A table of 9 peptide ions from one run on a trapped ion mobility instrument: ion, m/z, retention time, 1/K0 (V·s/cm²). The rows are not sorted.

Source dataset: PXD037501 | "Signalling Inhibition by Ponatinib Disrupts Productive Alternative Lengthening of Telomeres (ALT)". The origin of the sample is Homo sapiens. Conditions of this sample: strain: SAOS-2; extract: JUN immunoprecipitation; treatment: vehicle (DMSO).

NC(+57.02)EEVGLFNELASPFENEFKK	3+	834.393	80.9	0.940
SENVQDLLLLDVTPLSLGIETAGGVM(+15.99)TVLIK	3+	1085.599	93.9	1.086
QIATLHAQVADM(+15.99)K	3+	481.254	20.7	0.820
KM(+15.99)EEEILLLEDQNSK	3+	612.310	42.0	0.827
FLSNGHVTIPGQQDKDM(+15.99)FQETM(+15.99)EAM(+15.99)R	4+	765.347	40.0	0.825
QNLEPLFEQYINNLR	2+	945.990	81.6	1.100
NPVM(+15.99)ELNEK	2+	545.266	18.5	0.818
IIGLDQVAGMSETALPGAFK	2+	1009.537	81.0	1.140
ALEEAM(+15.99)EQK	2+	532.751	10.9	0.799